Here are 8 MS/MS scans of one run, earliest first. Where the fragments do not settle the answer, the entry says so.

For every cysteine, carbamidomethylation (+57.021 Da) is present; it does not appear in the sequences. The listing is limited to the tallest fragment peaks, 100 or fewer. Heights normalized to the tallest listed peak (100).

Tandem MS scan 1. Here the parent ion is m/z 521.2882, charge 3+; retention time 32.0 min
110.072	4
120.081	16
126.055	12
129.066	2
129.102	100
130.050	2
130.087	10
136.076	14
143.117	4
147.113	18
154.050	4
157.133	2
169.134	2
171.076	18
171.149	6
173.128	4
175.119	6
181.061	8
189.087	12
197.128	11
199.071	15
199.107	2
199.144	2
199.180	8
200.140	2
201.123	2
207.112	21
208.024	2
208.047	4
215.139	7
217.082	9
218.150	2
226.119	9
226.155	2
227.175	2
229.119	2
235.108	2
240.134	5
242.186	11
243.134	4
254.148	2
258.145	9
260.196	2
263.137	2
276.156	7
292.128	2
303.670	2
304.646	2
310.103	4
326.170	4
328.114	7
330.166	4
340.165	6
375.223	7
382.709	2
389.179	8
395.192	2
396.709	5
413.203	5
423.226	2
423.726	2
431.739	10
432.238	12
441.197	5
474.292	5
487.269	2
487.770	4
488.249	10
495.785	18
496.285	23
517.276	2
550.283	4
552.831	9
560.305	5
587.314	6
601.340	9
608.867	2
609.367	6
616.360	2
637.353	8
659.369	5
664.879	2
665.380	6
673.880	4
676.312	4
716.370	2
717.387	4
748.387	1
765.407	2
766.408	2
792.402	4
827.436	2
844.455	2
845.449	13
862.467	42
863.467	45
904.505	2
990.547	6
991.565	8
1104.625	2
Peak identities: y1-H2O+ 129.102, y7+ M+1 863.467, y7+ 862.467, y8++ M+1 496.285, y8++ 495.785, y1+ 147.113, b2-H2O+ 199.071, Y immonium 136.076, a2+ 189.087, int(PQYV) 488.249, y1-NH3+ 130.087, y7++ 431.739, b2+ 217.082, y2-H2O+ 258.145, y5+ 637.353, int(PQY) 389.179, y3+ 375.223, b3-H2O+ 328.114, y2+ 276.156, int(PQYVV) 587.314, b4-H2O+ 441.197, y4+ 474.292, int(SEI) 330.166, y11-NH3++ 664.879, y7-H2O+ 844.455, y7-NH3++ 423.226, int(KPQY) 517.276, y10++ 608.867, y6+ 765.407, y8-NH3++ 487.269, y6-NH3+ 748.387
Call: ESEIIKPQYVVEK
Assignment confidence: confident, 99%
Mass error: +1.8 ppm | Matched intensity: 54% | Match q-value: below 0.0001

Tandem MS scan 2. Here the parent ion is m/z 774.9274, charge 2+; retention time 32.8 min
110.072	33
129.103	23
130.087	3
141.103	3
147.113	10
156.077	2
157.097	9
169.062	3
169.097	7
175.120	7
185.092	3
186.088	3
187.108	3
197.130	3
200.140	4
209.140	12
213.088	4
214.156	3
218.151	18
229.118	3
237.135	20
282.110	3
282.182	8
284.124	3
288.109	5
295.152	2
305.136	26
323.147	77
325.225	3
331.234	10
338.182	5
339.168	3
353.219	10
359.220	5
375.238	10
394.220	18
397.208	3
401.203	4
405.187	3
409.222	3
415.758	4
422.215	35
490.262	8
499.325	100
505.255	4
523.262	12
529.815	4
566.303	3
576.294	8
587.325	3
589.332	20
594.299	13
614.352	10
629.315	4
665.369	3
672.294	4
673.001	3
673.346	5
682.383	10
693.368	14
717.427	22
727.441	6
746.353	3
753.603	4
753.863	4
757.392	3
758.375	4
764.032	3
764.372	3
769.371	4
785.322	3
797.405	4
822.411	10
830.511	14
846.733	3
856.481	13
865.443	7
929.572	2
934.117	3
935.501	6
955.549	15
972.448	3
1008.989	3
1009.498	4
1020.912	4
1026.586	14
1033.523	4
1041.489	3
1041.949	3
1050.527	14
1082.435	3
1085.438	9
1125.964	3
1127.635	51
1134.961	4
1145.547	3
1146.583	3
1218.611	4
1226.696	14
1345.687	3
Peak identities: y5+ 499.325, H immonium 110.072, y1-H2O+ 129.103, y2+ 218.151, b10+ 1050.527, y3+ 331.234, y6+ 614.352, y1+ 147.113, b8+ 822.411, int(PAIA) 353.219, int(PAI) 282.182, y7+ 727.441, b9+ 935.501, int(HVT) 338.182, b12+ 1218.611, y2-H2O+ 200.140, y1-NH3+ 130.087, int(HVTA) 409.222, int(DPA) 284.124, int(IDPA) 397.208
Call: AQHVTAVDIDPAIAK
Assignment confidence: fairly confident, 90%
Mass error: +6.1 ppm | Matched intensity: 30% | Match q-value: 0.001
Probably co-isolated: SPDGSVEHTGDNRTGAGDGDDEVIKVDLSR, charge 4, m/z 775.36; its peaks: y1+ 175.120, b2+ 185.092, y3+ 375.238, y4+ 490.262, y5+ 589.332, y6+ 717.427, y7+ 830.511, b11+ 1082.435

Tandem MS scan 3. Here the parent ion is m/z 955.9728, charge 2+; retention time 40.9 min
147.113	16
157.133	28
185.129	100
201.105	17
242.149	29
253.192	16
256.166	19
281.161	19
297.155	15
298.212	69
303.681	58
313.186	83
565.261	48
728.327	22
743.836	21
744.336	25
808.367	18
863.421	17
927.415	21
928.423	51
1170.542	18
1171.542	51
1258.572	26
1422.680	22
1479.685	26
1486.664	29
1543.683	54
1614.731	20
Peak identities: b2+ 185.129, int(AIAG) 313.186, b3+ 298.212, y5+ 565.261, int(IAG) 242.149, a2+ 157.133, y6+ 728.327, y8+ 927.415, int(AIA) 256.166, y11+ 1170.542, y8-CH4SO+ 863.421, y1+ 147.113
Call: IAIAGPMSGSVAQYGDM(+15.99)VK
Assignment confidence: fairly confident, 90%
Mass error: +1.7 ppm | Matched intensity: 50% | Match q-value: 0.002

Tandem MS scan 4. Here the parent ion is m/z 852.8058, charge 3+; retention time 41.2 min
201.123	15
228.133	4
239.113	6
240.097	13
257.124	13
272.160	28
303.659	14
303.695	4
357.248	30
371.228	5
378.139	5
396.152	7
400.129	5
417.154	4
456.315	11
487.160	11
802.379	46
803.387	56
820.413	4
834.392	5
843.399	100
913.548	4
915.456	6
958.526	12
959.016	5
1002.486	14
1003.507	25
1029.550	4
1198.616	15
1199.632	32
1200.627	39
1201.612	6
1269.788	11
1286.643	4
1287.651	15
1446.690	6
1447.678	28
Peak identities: y3+ 357.248, b3+ 272.160, b2+ 201.123, y17++ 958.526, y11+ 1269.788, y4+ 456.315, b4+ 371.228
Call: SIAVQAATNTTDNPQYVKVVVPIK
Assignment confidence: fairly confident, 90%
Mass error: -0.1 ppm | Matched intensity: 18% | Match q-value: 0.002

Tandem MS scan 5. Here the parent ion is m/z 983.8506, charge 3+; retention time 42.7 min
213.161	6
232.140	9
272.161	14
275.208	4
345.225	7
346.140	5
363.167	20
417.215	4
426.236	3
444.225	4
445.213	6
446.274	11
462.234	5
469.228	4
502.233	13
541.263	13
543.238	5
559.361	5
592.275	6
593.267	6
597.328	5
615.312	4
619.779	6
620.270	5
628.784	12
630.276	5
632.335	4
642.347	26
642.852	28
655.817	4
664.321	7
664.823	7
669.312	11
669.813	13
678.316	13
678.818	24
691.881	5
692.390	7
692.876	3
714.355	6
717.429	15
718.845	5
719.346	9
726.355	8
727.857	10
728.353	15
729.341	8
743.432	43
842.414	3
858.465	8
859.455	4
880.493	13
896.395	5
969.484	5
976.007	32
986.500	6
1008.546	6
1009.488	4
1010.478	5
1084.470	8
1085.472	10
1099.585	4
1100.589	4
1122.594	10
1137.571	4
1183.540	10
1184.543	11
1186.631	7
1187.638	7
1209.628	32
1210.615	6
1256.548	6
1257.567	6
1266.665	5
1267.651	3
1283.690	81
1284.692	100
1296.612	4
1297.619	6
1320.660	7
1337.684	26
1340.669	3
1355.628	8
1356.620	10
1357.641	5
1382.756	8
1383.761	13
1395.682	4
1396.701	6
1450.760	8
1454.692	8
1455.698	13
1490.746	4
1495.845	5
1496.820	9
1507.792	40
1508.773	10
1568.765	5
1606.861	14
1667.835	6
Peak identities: y11+ M+1 1284.692, y11+ 1283.690, y6+ 743.432, y11++ M+1 642.852, y11++ 642.347, b14++ M+1 728.353, b3+ 272.161, b14+ M+1 1455.698, y12+ M+1 1383.761, b13-NH3++ 669.813, int(PSLQD) 541.263, b13++ 678.316, b12++ 628.784, b13-H2O++ 669.312, b14++ 727.857, b13+ M+1 1356.620, b14-NH3++ 719.346, b13+ 1355.628, b14+ 1454.692, y12+ 1382.756, b7+ 726.355, y7+ 858.465, y10+ M+1 1187.638, y10+ 1186.631, b12+ 1256.548, b12-H2O++ 619.779, b12-NH3++ 620.270, y13+ 1495.845, b14-H2O++ 718.845, int(PEELK) 597.328, y12++ 691.881, y11-NH3+ 1266.665, b9+ 969.484, b10-NH3+ 1009.488, y2+ 275.208, int(PEEL) 469.228, b5+ 426.236
Call: VATPGNWKDGDDVVIVPSLQDPEELKK
Assignment confidence: confident, 99%
Mass error: +5.7 ppm | Matched intensity: 50% | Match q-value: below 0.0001

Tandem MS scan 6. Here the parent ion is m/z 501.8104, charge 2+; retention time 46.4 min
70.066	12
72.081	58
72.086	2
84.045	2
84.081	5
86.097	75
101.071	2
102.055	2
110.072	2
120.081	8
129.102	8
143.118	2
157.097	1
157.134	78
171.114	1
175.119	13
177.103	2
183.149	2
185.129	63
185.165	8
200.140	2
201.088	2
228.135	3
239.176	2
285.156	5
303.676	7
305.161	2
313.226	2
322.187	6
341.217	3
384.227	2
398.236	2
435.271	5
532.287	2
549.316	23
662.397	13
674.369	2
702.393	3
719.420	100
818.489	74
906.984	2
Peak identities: y6+ 719.420, a2+ 157.134, L/I immonium 86.097, y7+ 818.489, b2+ 185.129, V immonium 72.081, y4+ 549.316, y1+ 175.119, y5+ 662.397, int(VG-CO) 129.102, F immonium 120.081, y2+ 322.187, y3+ 435.271, int(GLN) 285.156, b4+ 341.217, int(LN) 228.135, y6-NH3+ 702.393, int(GL-CO) 143.118, y4-NH3+ 532.287, y2-NH3+ 305.161, int(VGLN) 384.227, a4+ 313.226, int(LN-CO) 200.140, int(GL) 171.114, int(VG) 157.097
Call: ALVGLNLFR
Assignment confidence: confident, 99%
Mass error: +4.0 ppm | Matched intensity: 91% | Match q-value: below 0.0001

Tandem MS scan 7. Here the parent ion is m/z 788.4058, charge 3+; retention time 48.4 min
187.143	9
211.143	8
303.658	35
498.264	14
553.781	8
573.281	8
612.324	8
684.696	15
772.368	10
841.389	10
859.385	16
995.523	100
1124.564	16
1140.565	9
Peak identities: y9+ 995.523, b8+ 859.385, y10+ 1124.564, y9++ 498.264, b8-H2O+ 841.389, b7+ 772.368, b11+ 1140.565, y11++ 612.324, y10-H2O++ 553.781, int(PL) 211.143
Call: SHDFLTASPLAVEPSTGEVHLR
Assignment confidence: tentative, 60%

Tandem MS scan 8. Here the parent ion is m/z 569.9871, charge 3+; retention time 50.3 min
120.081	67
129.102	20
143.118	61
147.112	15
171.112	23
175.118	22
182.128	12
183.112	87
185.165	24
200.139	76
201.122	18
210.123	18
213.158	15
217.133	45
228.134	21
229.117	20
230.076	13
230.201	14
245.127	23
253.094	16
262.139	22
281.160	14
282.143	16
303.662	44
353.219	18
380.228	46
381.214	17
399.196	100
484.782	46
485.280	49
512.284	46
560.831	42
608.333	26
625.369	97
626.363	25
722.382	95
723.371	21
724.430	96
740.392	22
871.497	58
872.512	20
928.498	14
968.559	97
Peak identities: y3+ 399.196, y8+ 968.559, y5+ 625.369, y6+ 724.430, b7-H2O+ 722.382, a2+ 200.139, F immonium 120.081, int(VA-CO) 143.118, y7+ 871.497, y8++ M+1 485.280, y8++ 484.782, y4+ 512.284, b4-H2O+ 380.228, int(PF-CO) 217.133, b6-H2O+ 608.333, b6+ 626.363, int(VL-CO) 185.165, int(PF) 245.127, int(VA) 171.112, y2+ 262.139, b7+ 740.392, b2+ 228.134, b7-NH3+ 723.371, y1-H2O+ 129.102, int(LD) 229.117, b2-H2O+ 210.123, int(LD-CO) 201.122, b4-NH3+ 381.214, b3-NH3+ 282.143, int(HD) 253.094, int(VL) 213.158, y1+ 147.112, b3-H2O+ 281.160, int(DN) 230.076
Call: QVAVLDNPFVLLHDK
Assignment confidence: confident, 99%
Mass error: +2.3 ppm | Matched intensity: 83% | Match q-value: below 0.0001

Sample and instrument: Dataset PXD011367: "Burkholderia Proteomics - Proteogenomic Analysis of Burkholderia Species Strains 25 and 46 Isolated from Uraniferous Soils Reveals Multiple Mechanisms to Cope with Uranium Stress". The biological material was derived from Burkholderia sp. H5.7(2011). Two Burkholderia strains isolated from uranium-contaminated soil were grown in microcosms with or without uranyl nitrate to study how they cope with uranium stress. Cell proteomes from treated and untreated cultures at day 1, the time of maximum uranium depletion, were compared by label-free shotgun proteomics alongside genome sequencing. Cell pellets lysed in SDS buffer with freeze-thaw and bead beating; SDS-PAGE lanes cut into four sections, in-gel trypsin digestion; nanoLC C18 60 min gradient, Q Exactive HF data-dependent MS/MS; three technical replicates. Sample details: strain: SRS-46; genome: SAMN08567954; material: cells; treatment: uranyl nitrate; dose: 1000 µM uranium; time: 1 day; medium: 4 M medium with 0.04% yeast extract. Protease for the digest: trypsin.